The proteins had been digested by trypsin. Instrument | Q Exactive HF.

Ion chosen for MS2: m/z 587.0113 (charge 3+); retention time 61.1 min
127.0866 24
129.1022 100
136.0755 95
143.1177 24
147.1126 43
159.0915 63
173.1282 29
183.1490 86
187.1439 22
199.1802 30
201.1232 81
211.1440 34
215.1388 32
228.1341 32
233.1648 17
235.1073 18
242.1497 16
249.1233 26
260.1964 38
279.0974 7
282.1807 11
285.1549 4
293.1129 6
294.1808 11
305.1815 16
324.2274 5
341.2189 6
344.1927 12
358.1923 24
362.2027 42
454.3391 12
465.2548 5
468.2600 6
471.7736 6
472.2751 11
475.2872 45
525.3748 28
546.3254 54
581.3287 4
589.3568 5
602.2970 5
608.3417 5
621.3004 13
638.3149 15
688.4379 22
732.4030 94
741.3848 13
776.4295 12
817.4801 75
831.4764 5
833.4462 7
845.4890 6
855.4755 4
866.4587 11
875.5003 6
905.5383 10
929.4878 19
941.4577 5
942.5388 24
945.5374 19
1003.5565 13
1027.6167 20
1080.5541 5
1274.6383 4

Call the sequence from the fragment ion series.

Precursor m/z 587.0113, charge 3+, neutral mass 1758.012 Da.

The y series goes from the C-terminus, and its starting value is water plus a proton (19.018):
y1 147.1126: +128.0948 = K
y3 305.1815: +158.0689 = a gap that fits A + S, or G + T (order open)
y4 362.2027: +57.0212 = G
y5 475.2872: +113.0845 = L/I
y6 546.3254: +71.0382 = A
y7 732.4030: +186.0776 = W
y8 845.4890: +113.0860 = L/I
y9 942.5388: +97.0498 = P
Delta mass, final y ion to intact peptide (MH+): 816.48 = a gap of unknown composition

Start at 1.007 (a proton) and follow the b series from the N-terminus:
b 454.3391: +453.3318 = a gap of unknown composition
b 525.3748: +71.0357 = A
b 688.4379: +163.0631 = Y
b 817.4801: +129.0422 = E
b 1027.6167: +210.1366 = a gap that fits L/I + P (order open)

Putting the steps together: <453.3318>AYEPLWALG<158.0689>K. This is not a full sequence. I and L are not distinguished.

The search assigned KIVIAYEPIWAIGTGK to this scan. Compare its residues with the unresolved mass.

- KIVI: calculated 453.332, observed 453.3318
- TG: calculated 158.069, observed 158.0689
The peptide's calculated mass is 1758.008 Da.

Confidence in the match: 99%
What each peak is:
y1-H2O: 129.1022
imm Y: 136.0755
y7: 732.4030
internal PI-CO: 183.1490
b7: 817.4801
imm W: 159.0915
y6: 546.3254
y5: 475.2872
y1: 147.1126
y4: 362.2027
internal PI: 211.1440
b5: 525.3748
y7-NH3^2: 358.1923
y9: 942.5388
b6: 688.4379
b9: 1027.6167
internal AY: 235.1073
y3: 305.1815
internal AIG: 242.1497
y4-H2O: 344.1927
b4: 454.3391
y9^2: 471.7736
y8: 845.4890
internal PIWA: 468.2600
internal YE: 293.1129
b3-NH3: 324.2274
parent-NH3^3: 581.3287